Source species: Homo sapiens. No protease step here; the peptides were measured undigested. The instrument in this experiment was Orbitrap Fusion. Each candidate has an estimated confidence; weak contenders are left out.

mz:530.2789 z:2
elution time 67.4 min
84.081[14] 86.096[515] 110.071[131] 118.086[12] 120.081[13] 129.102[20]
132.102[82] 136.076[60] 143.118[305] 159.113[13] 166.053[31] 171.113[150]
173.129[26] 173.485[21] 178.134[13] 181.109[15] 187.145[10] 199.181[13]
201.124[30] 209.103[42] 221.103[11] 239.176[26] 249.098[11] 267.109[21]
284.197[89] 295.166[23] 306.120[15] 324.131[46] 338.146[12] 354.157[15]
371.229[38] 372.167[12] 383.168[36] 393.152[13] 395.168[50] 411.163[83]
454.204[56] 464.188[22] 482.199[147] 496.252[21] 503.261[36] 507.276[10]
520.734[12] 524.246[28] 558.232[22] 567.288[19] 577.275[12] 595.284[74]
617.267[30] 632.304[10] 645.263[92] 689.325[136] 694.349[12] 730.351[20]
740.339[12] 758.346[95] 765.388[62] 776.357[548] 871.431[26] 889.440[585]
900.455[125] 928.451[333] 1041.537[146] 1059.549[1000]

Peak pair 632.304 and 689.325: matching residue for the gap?
Observed difference: 57.021. Matching residue: glycine (G). Residue mass: 57.021.

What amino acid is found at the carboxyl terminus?
L/I, that is, leucine or isoleucine.

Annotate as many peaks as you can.
132.102: y1, 295.166: y2, 503.261: y4, 632.304: y5, 689.325: y6, 776.357: y7, 889.440: y8, 171.113: b2, 284.197: b3, 371.229: b4, 694.349: b7, 765.388: b8, 928.451: b9, 758.346: y7-H2O, 871.431: y8-H2O, 143.118: a2, 900.455: a9, 1059.549: prec, 173.129: LS-CO internal, 181.109: HA-CO internal, 201.124: LS internal, 209.103: HA internal, 249.098: EH-H2O internal, 267.109: EH internal, 306.120: GEH-H2O internal, 324.131: GEH internal, 338.146: EHA internal, 372.167: HAY internal, 395.168: GEHA internal, 411.163: SGEH internal, 86.096: immonium L/I, 110.071: immonium H, 136.076: immonium Y

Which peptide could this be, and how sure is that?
{"GLLSGEHAYL": 0.99}